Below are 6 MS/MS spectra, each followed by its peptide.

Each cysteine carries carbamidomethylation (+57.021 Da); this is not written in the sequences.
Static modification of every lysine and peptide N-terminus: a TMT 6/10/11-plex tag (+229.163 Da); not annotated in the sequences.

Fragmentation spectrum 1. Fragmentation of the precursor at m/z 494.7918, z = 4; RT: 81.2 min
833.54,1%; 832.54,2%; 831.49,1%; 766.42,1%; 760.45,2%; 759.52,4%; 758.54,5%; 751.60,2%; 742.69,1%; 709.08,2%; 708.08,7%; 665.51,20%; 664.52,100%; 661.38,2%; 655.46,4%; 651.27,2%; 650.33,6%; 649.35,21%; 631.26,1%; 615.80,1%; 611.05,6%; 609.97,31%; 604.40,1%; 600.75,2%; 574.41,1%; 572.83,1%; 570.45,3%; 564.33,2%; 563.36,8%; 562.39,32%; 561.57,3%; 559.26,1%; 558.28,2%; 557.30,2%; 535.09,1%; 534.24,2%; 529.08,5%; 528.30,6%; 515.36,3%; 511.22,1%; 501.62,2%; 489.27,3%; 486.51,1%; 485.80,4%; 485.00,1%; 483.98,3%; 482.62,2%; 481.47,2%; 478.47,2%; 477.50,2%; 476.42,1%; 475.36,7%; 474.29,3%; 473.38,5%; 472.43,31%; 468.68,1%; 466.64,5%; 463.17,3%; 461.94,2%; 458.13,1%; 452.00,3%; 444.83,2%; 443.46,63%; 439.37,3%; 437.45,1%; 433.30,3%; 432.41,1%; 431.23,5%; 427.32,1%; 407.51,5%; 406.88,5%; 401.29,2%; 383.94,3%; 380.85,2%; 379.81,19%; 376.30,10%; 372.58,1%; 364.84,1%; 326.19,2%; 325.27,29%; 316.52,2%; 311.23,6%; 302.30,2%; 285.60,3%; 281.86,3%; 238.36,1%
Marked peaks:
m/z 376.30: y1
m/z 475.36: y2
m/z 562.39: y3
m/z 758.54: y5
m/z 379.81: y5^2+
m/z 664.52: y8^2+
m/z 443.46: y8^3+
m/z 472.43: y9^3+
m/z 649.35: b4
m/z 325.27: b4^2+
m/z 609.97: b7^2+
m/z 476.42: y2 isotope
m/z 563.36: y3 isotope
m/z 650.33: b4 isotope
Interpretation: SNMSPDKPVSVK
How sure: 99%
Not ruled out: none
Error: +0.0 ppm

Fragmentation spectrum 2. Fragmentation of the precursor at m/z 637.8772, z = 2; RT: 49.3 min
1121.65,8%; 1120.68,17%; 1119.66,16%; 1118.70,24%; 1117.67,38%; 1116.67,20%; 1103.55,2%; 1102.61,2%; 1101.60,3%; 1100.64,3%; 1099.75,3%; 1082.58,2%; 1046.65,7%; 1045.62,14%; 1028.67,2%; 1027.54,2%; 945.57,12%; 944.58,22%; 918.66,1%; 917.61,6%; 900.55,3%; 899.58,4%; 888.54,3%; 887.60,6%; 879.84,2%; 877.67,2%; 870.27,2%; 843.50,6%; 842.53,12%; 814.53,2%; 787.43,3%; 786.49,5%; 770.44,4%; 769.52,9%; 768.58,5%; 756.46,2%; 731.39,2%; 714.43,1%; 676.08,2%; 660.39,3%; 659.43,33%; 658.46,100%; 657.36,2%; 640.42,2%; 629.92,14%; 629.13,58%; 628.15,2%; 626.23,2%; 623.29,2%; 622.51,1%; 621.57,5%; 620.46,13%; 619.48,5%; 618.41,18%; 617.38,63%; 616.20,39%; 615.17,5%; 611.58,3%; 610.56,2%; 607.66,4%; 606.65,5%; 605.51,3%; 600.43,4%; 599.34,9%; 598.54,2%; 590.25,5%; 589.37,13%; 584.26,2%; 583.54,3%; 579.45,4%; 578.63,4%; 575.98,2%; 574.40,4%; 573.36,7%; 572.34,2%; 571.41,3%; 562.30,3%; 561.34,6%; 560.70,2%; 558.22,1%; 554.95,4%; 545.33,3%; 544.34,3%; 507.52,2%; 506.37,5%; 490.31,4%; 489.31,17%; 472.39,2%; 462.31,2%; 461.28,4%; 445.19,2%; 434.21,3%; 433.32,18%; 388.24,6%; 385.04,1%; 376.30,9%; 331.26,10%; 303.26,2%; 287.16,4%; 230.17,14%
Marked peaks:
m/z 376.30: y1
m/z 433.32: y2
m/z 561.34: y3
m/z 658.46: y4
m/z 786.49: y5
m/z 887.60: y6
m/z 944.58: y7
m/z 331.26: b1
m/z 388.24: b2
m/z 489.31: b3
m/z 617.38: b4
m/z 714.43: b5
m/z 842.53: b6
m/z 899.58: b7
m/z 544.34: y3-NH3
m/z 769.52: y5-NH3
m/z 599.34: b4-H2O
m/z 303.26: a1
m/z 461.28: a3
m/z 589.37: a4
m/z 629.13: parent-H2O^2+
m/z 434.21: y2 isotope
m/z 490.31: b3 isotope
m/z 562.30: y3 isotope
m/z 618.41: b4 isotope
m/z 659.43: y4 isotope
m/z 770.44: y5-NH3 isotope
m/z 787.43: y5 isotope
m/z 843.50: b6 isotope
m/z 888.54: y6 isotope
m/z 900.55: b7 isotope
m/z 945.57: y7 isotope
Interpretation: TGTQPQGK
How sure: 99%
Not ruled out: none
Error: +0.2 ppm | Organism: Homo sapiens

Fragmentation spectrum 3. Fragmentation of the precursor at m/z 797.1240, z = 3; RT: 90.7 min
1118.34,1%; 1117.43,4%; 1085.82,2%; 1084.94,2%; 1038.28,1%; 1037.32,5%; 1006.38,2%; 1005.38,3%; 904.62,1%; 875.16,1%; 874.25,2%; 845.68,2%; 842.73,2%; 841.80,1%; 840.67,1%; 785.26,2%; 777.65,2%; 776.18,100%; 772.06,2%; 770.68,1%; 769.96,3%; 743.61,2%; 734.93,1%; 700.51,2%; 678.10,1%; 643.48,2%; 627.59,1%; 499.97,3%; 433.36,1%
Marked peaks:
m/z 700.51: y5
m/z 1037.32: y16^2+
m/z 499.97: b5^2+
m/z 743.61: b10^2+
m/z 845.68: b12^2+
m/z 874.25: b13^2+
Interpretation: SPQVKPASTMGM(ox)GPLGK
How sure: 85%
Not ruled out: none
Error: +1.0 ppm | Organism: Homo sapiens

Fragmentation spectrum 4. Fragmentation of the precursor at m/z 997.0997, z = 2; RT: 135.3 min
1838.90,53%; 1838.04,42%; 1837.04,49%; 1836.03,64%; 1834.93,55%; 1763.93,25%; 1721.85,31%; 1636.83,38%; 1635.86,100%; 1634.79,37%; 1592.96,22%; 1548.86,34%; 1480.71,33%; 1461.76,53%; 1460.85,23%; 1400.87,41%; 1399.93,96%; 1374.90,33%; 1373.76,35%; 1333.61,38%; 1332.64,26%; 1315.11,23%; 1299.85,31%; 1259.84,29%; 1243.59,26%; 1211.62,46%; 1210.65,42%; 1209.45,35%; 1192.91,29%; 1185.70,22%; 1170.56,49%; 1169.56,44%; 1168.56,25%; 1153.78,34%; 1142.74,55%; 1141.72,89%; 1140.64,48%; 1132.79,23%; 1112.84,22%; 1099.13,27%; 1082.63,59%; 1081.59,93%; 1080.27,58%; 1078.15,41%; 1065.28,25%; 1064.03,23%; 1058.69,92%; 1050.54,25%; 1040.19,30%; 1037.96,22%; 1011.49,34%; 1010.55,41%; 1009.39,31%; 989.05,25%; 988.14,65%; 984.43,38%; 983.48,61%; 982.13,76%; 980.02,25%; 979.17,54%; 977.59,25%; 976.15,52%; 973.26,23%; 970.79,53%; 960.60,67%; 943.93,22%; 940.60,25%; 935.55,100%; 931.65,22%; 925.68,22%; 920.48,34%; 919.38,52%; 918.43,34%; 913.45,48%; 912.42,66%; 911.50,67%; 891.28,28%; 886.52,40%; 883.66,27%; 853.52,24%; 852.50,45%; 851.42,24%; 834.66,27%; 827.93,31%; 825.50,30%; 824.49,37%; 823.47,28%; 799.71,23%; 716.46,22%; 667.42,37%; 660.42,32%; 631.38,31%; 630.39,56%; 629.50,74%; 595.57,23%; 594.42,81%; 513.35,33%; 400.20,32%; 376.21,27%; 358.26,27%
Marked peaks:
m/z 376.21: y1
m/z 594.42: y3
m/z 935.55: y6
m/z 1050.54: y7
m/z 716.46: b2
m/z 886.52: b4
m/z 1058.69: b6
m/z 1399.93: b9
m/z 358.26: y1-H2O
m/z 1259.84: y10-H2O
m/z 925.68: b5-H2O
m/z 988.14: parent-H2O^2+
m/z 595.57: y3 isotope
m/z 1400.87: b9 isotope
Interpretation: KEAVGDLLDAFK
How sure: 90%
Not ruled out: none
Error: -0.8 ppm | Organism: Homo sapiens

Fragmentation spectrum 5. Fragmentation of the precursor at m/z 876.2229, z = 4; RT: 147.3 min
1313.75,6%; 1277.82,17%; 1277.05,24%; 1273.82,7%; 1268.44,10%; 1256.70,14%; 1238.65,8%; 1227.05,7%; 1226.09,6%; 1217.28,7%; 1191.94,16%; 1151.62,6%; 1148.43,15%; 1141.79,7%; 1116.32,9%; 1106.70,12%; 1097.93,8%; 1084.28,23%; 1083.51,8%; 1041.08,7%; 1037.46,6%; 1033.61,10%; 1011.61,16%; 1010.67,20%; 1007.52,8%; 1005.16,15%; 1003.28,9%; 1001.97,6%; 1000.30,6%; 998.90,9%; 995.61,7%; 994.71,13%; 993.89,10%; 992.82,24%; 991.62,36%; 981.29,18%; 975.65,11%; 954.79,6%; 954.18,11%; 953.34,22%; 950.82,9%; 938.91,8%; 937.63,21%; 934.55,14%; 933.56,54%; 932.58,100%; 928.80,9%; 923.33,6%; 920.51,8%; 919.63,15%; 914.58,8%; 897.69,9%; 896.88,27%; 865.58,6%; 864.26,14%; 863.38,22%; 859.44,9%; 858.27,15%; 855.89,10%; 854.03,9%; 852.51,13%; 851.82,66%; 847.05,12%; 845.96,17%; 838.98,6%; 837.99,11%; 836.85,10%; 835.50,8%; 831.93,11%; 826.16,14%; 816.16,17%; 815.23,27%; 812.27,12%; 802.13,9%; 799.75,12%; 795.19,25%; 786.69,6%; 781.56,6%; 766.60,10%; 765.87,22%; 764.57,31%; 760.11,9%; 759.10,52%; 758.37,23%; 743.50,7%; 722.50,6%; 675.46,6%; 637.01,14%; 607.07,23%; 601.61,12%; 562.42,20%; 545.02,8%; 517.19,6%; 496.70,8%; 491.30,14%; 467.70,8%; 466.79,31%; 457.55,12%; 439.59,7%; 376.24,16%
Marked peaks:
m/z 376.24: y1
m/z 491.30: y2
m/z 562.42: y3
m/z 675.46: y4
m/z 835.50: y5
m/z 932.58: y6
m/z 466.79: y6^2+
m/z 1033.61: y7
m/z 937.63: y14^2+
m/z 764.57: b6
m/z 991.62: b8
m/z 815.23: b14^2+
m/z 896.88: b15^2+
m/z 953.34: b16^2+
m/z 1148.43: b19^2+
m/z 1191.94: b20^2+
m/z 914.58: y6-H2O
m/z 933.56: y6 isotope
Interpretation: VAGPPILNPIANEIYLNFESSTPCLADK
How sure: 99%
Not ruled out: none
Error: -0.2 ppm | Organism: Homo sapiens

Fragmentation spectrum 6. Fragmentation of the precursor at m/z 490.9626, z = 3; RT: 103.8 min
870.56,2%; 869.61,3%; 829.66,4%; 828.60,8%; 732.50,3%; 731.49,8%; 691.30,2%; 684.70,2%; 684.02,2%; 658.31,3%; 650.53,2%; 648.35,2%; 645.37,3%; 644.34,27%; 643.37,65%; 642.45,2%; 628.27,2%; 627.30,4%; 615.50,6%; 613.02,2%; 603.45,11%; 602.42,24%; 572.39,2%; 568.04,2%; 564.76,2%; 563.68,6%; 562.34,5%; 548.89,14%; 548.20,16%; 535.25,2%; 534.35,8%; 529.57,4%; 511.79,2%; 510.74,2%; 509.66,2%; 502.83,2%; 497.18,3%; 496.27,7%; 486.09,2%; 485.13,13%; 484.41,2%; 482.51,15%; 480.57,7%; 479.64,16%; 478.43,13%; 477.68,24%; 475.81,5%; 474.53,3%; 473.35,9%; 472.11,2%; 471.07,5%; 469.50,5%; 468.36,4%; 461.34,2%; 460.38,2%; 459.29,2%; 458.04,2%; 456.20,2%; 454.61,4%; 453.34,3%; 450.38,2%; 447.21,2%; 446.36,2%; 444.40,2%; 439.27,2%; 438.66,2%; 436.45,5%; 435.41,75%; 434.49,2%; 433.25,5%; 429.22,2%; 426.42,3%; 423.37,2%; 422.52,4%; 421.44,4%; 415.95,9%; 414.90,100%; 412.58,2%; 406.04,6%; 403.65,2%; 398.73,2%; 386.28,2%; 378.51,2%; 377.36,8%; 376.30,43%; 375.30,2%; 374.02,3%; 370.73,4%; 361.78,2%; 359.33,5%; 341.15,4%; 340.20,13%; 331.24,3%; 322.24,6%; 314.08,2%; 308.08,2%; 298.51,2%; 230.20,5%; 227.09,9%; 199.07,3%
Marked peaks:
m/z 376.30: y1
m/z 602.42: y3
m/z 731.49: y4
m/z 828.60: y5
m/z 414.90: y5^2+
m/z 496.27: b2
m/z 643.37: b3
m/z 370.73: b4^2+
m/z 435.41: b5^2+
m/z 331.24: a1
m/z 485.13: parent-H2O^3+
m/z 377.36: y1 isotope
m/z 603.45: y3 isotope
m/z 644.34: b3 isotope
m/z 732.50: y4 isotope
m/z 829.66: y5 isotope
Interpretation: EHFPEILK
How sure: 99%
Not ruled out: none
Error: +0.8 ppm | Organism: Homo sapiens

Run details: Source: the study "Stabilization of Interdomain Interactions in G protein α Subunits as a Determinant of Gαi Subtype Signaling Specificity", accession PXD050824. Source species: Homo sapiens. Digestion: trypsin. Fragmentation was carried out by CID, with Orbitrap Fusion as the instrument. Fragment masses are of low resolution, good to about 0.5 m/z.